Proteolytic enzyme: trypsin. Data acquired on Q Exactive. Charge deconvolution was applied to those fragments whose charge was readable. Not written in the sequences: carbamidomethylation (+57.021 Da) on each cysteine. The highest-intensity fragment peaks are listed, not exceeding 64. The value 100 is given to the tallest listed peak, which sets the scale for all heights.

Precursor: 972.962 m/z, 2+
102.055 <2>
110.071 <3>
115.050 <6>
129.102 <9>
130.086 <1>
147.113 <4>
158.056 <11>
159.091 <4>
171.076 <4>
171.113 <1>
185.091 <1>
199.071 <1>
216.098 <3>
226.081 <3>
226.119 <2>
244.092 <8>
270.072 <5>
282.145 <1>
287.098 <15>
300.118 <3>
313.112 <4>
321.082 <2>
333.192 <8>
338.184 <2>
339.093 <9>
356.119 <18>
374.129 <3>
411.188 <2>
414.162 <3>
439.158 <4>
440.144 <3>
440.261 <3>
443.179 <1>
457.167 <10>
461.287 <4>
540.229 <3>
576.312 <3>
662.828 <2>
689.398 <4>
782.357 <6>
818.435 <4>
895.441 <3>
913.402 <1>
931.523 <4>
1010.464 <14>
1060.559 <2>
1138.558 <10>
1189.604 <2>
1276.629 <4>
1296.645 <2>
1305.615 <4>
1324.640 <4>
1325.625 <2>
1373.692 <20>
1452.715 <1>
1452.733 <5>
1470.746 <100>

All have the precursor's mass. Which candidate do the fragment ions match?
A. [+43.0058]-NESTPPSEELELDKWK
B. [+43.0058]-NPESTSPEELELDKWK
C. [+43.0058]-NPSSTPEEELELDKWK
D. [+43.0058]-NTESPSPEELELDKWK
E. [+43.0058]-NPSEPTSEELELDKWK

Option A, [+43.0058]-NESTPPSEELELDKWK.

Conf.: very likely, 85%
Ion assignments: 102.055: Imm-E, 129.102: y1-H2O+, 130.086: y1-NH3+, 147.113: y1+, 158.056: b1+, 159.091: Imm-W, 185.091: int. PS, 270.072: b2-NH3+, 282.145: int. PPS, 287.098: b2+, 333.192: y2+, 356.119: b3-H2O+, 374.129: b3+, 411.188: int. PPSE, 443.179: int. PSEE, 457.167: b4-H2O+, 461.287: y3+, 540.229: int. PPSEE, 576.312: y4+, 689.398: y5+, 818.435: y6+, 931.523: y7+, 1060.559: y8+, 1189.604: y9+, 1276.629: y10+, 1373.692: y11+, 1452.733: y12-H2O+, 1470.746: y12+